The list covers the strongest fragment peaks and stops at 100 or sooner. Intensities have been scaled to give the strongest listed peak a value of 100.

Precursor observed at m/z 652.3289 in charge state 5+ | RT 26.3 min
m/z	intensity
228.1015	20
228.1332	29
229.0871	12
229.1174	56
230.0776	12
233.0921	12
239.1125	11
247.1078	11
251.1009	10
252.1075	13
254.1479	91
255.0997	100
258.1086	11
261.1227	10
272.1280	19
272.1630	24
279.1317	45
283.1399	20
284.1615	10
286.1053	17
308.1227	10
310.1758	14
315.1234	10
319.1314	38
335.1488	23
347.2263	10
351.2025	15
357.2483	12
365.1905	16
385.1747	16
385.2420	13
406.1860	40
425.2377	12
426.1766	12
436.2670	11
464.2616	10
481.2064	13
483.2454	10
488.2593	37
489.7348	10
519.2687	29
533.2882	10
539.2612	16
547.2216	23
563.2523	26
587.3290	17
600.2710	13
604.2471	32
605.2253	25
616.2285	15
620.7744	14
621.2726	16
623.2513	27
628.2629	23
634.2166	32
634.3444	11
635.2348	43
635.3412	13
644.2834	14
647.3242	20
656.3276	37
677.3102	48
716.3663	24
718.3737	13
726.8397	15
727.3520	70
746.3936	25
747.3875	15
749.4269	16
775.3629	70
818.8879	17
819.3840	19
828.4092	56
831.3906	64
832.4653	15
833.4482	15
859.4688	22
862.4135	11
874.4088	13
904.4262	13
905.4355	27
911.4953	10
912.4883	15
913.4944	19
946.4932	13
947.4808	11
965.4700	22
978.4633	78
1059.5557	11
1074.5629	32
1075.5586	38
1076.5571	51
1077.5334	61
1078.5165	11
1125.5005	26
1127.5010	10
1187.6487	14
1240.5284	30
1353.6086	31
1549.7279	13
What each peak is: y2+ +C(cam)R at 335.15 | y3+ +A at 406.19 | y4+ +I at 519.27 | y5+ +H at 656.33 | y7+ +TA at 828.41 | y8+ +H at 965.47 | y8++ at 483.25 | y9+ +C(cam) at 1125.50 | y9++ at 563.25 | y10+ +D at 1240.53 | y10++ at 620.77 | y11+ +L at 1353.61 | y11++ at 677.31 | y12++ +V at 726.84 | y13+ +P at 1549.73 | y13++ at 775.36 | y14++ +S at 818.89 | b3+ +ATV at 272.16 | b4+ +I at 385.24 | b3-H2O+ at 254.15 | a4+ at 357.25 | internal PGQ at 283.14 | internal SPV at 284.16 | internal GYS at 308.12 | internal LNH at 365.19 | internal PVLD at 425.24 | internal VLNH at 464.26 | y10++ isotope at 621.27 | y14++ isotope at 819.38
Possible identities:
1) ATVIVLNHPGQISAGYSPVLDC(cam)HTAHIAC(cam)R (probable, 90%)
Precursor error: -4.7 ppm | Bond coverage: 14 of 29 | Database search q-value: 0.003 | Protein match: Elongation factor 1-alpha (TEF1, P02994) | Residues: 340-369 | Precursor neutral mass: 3256.608 Da | Residues the ladder does not order: A1-V3, V5-Y16, T24-A25, C29-R30

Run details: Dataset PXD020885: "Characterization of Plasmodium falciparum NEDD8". The sample was sourced from Saccharomyces cerevisiae. The sample: strain: BY4741; material: anti-HA immunoprecipitate of cell lysate; genotype: rub1 deletion expressing HA-tagged P. falciparum NEDD8; treatment: anti-HA immunoprecipitation; medium: YPD; extract: in-gel tryptic digest. For digestion, trypsin was used. How were the spectra acquired? On Q Exactive HF, using HCD.